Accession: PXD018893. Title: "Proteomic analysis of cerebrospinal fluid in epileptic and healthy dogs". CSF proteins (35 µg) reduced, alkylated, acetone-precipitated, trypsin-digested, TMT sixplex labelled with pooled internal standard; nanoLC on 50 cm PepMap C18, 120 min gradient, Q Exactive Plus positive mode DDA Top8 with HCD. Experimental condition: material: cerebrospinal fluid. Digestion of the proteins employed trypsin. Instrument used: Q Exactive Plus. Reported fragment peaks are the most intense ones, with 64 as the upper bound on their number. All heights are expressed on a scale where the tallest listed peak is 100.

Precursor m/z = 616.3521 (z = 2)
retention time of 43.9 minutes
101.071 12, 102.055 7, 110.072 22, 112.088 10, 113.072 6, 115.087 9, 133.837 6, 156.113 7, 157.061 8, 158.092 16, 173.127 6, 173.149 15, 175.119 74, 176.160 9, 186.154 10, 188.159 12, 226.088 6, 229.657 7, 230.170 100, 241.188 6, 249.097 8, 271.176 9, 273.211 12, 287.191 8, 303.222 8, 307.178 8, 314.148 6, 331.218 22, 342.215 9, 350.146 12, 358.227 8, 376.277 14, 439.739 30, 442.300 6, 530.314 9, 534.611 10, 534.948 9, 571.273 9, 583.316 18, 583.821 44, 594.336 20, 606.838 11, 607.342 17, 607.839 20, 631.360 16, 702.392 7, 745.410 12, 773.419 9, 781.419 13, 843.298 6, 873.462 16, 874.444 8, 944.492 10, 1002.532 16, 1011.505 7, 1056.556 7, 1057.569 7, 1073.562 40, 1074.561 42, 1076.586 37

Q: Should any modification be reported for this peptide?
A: Yes, it is modified: a TMT 6/10/11-plex tag on the N-terminus.

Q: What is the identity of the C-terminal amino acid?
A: Arginine (R)

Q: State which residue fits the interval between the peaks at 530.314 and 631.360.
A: Taking the difference yields 101.046, in agreement with threonine (T), residue mass 101.048.

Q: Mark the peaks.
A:
101.071,imm(Q)
112.088,imm(R-NH3)
158.092,y1-NH3
175.119,y1
230.170,tag ion
271.176,y2-NH3
303.222,a1
314.148,NQA internal
331.218,b1
342.215,y3-NH3
530.314,b3
607.342,prec-H2O^2
607.839,prec-NH3^2
631.360,b4
702.392,y6
745.410,b5
773.419,y7
873.462,b6
944.492,b7
1057.569,b8

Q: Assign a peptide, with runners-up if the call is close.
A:
#1 (+229.16)-TQATNQALR	near certain

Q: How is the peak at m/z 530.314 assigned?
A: The m/z 530.314 peak is b3, meaning the first 3 residues (TQA), charge 1+.